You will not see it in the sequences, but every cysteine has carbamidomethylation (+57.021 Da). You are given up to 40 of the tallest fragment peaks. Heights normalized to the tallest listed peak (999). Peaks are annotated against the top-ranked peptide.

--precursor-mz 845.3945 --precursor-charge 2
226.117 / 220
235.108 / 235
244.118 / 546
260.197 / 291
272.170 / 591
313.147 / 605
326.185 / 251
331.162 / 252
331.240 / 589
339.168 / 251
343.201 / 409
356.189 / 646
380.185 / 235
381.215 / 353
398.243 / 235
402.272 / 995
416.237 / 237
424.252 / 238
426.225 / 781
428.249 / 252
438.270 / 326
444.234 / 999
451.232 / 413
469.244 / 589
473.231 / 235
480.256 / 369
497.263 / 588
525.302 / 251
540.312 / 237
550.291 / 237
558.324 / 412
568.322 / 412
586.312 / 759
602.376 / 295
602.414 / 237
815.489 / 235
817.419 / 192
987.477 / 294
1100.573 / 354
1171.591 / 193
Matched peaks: 987.477: y8, 1100.573: y9 +L, 1171.591: y10 +A, 586.312: y10 2+
Best hit: EM(ox)NQALQALQEENR (prob. 60%)

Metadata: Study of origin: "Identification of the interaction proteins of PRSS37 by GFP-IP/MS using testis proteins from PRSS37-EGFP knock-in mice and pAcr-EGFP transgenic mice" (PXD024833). Species: Mus musculus. The sample: material: testis; genotype: PRSS37-EGFP knock-in heterozygous; extract: anti-GFP immunoprecipitation. Proteins were digested with trypsin. Spectra were acquired on TripleTOF 5600.